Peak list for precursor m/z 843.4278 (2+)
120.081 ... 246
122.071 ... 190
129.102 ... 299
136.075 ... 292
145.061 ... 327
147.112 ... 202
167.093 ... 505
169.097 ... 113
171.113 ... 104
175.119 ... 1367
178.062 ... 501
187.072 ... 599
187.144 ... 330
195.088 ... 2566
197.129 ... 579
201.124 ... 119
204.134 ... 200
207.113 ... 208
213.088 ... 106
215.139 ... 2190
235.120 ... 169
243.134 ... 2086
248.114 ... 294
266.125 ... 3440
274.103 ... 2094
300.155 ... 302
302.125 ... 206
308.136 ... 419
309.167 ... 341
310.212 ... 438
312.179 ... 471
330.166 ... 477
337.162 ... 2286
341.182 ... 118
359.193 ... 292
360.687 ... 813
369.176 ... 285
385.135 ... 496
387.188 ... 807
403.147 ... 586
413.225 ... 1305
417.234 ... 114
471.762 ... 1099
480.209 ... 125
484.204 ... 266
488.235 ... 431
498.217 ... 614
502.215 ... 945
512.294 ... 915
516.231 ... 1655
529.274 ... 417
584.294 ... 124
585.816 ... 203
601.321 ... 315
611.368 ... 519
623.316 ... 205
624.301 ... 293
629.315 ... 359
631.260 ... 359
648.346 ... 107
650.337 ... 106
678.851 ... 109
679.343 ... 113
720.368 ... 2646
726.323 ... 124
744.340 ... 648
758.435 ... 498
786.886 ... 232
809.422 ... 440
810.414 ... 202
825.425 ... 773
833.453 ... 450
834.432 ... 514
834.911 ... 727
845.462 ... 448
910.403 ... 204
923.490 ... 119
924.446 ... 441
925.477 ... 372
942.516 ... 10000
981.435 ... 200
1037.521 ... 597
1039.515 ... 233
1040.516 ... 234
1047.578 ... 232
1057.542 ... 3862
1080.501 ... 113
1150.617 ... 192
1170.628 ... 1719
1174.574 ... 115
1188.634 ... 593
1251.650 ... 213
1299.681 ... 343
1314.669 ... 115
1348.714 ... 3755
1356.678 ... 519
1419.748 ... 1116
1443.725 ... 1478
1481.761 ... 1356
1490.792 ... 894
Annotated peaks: no ion series assigned
Peptide: not identified

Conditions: The sample is from Methylocystis hydrogenophila. Cell pellets lysed by sonication in 2% sodium deoxycholate with TCEP at 95 °C, alkylated with iodoacetamide, digested with LysC and trypsin, SDC removed with TFA, C18 desalted; label-free LC-MS/MS on Q Exactive. Recorded for this sample: strain: SC2; material: cells. Digestion enzyme: trypsin. Acquisition instrument: Q Exactive.